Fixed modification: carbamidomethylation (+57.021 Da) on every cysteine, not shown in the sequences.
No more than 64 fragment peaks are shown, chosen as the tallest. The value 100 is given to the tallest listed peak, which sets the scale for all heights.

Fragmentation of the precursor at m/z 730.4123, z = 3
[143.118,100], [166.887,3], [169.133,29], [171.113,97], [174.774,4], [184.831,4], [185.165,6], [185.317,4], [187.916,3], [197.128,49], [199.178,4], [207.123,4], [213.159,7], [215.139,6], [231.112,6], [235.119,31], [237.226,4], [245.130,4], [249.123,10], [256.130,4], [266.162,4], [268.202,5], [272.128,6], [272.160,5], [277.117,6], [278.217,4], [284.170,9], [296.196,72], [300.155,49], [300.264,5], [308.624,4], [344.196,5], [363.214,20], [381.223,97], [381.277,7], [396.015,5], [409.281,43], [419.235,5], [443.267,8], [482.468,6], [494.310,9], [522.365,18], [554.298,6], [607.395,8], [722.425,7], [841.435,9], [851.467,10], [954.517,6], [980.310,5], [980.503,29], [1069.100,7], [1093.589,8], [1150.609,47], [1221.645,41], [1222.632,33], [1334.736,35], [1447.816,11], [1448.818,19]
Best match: GLEFPVVILAGLEEDLLPHK
How sure: 99%
Chemical formula: C103H165N23O29
Calculated mass: 2188.2144 Da
Intensity explained: 83%
Bond coverage: 14 of 19
Fragment matches:
[143.118,100] a(2), [166.887,3] ?, [169.133,29] internal-PV-CO, [171.113,97] b(2), [174.774,4] ?, [184.831,4] ?, [185.165,6] internal-VI-CO, [185.317,4] ?, [187.916,3] ?, [197.128,49] internal-PV, [199.178,4] ?, [207.123,4] internal-PH-CO, [213.159,7] internal-VI, [215.139,6] ?, [231.112,6] ?, [235.119,31] internal-PH, [237.226,4] ?, [245.130,4] internal-FP, [249.123,10] internal-EF-CO, [256.130,4] ?, [266.162,4] y(2)-H2O, [268.202,5] ?, [272.128,6] ?, [272.160,5] a(3), [277.117,6] internal-EF, [278.217,4] ?, [284.170,9] y(2), [296.196,72] internal-PVV, [300.155,49] b(3), [300.264,5] ?, [308.624,4] ?, [344.196,5] internal-FPV, [363.214,20] y(3)-H2O, [381.223,97] y(3), [381.277,7] ?, [396.015,5] ?, [409.281,43] internal-PVVI, [419.235,5] ?, [443.267,8] internal-FPVV, [482.468,6] ?, [494.310,9] y(4), [522.365,18] internal-PVVIL, [554.298,6] ?, [607.395,8] y(5), [722.425,7] y(6), [841.435,9] ?, [851.467,10] y(7), [954.517,6] ?, [980.310,5] ?, [980.503,29] y(8), [1069.100,7] ?, [1093.589,8] y(9), [1150.609,47] y(10), [1221.645,41] y(11), [1222.632,33] ?, [1334.736,35] y(12), [1447.816,11] y(13), [1448.818,19] ?

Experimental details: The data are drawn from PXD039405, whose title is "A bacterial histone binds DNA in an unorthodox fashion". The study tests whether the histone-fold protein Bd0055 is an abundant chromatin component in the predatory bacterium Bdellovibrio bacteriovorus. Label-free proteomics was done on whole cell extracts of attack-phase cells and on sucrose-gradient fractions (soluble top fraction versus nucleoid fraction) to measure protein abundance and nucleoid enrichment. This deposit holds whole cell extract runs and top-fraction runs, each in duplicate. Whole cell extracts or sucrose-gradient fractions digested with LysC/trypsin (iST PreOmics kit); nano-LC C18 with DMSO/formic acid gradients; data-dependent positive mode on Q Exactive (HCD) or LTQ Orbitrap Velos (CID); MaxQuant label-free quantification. Conditions of this sample: organism: Bdellovibrio bacteriovorus; material: cells; extract: whole cell extract; method: Q Exactive, HCD, 120 min gradient. The protease used was trypsin. The experiment used HCD for fragmentation.